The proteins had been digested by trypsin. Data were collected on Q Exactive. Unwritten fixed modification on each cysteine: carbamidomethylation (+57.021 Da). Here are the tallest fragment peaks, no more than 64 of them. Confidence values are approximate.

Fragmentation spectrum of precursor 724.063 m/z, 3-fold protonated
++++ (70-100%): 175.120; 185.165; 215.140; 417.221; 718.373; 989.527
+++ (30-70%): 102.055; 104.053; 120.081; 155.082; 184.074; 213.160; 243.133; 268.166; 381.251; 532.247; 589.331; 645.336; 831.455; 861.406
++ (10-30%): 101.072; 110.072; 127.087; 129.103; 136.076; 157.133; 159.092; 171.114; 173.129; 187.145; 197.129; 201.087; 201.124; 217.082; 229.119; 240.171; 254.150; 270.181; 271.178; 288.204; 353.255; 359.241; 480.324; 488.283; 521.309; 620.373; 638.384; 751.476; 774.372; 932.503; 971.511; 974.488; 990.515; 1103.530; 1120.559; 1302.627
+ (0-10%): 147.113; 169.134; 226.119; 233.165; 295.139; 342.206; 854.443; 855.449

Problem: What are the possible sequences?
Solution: LVGPASILVEAMGTLETEALR
Confidence: 99%
Other possibilities: none found

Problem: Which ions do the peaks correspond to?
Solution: y1 at 175.120; y2 at 288.204; y3 at 359.241; y4 at 488.283; y5 at 589.331; y6 at 718.373; y7 at 831.455; y8 at 932.503; y9 at 989.527; y10 at 1120.559; b2 at 213.160; b3 at 270.181; b7 at 638.384; b8 at 751.476; y2-NH3 at 271.178; y9-H2O at 971.511; y10-NH3 at 1103.530; y12-H2O at 1302.627; b7-H2O at 620.373; a2 at 185.165; int GP-CO at 127.087; int GP at 155.082; int SI-CO at 173.129; int TL-CO at 187.145; int TL-H2O at 197.129; int EA at 201.087; int SI at 201.124; int TL at 215.140; int GPA at 226.119; int VE at 229.119; int LE at 243.133; int VGP at 254.150; E immonium at 102.055; M immonium at 104.053

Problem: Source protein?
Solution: Conserved oligomeric Golgi complex subunit 6 (cog-6, Q7S4D8), residues 429 to 449.

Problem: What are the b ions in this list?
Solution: b2, b3, b7 and b8.

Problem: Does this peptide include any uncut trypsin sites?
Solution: Missed sites: 0.

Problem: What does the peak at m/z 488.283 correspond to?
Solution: Assignment for m/z 488.283: y4, i.e. the last 4 residues (EALR), charge 1+.